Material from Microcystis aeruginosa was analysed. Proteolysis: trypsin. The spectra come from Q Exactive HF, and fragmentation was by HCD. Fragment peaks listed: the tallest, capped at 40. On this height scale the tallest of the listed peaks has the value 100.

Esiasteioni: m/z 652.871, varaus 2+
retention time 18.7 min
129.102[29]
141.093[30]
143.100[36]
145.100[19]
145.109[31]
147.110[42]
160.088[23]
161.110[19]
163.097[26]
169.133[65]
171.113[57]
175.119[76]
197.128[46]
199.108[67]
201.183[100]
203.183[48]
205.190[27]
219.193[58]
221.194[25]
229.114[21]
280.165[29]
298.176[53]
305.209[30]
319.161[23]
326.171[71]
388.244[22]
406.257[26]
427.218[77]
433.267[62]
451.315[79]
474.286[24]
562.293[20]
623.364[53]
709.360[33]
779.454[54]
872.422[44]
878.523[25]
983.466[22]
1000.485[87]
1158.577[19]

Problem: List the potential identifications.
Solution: {"TPVEVGVGDK(+304.21)": "99%"}

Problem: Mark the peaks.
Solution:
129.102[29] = ?
141.093[30] = ?
143.100[36] = ?
145.100[19] = ?
145.109[31] = ?
147.110[42] = ?
160.088[23] = ?
161.110[19] = ?
163.097[26] = ?
169.133[65] = ?
171.113[57] = a2
175.119[76] = ?
197.128[46] = ?
199.108[67] = b2
201.183[100] = ?
203.183[48] = ?
205.190[27] = ?
219.193[58] = ?
221.194[25] = ?
229.114[21] = ?
280.165[29] = b3-H2O
298.176[53] = b3
305.209[30] = cleaved tag
319.161[23] = ?
326.171[71] = int PVE
388.244[22] = ?
406.257[26] = ?
427.218[77] = b4
433.267[62] = ?
451.315[79] = y1
474.286[24] = ?
562.293[20] = ?
623.364[53] = y3
709.360[33] = ?
779.454[54] = y5
872.422[44] = ?
878.523[25] = y6
983.466[22] = ?
1000.485[87] = ?
1158.577[19] = ?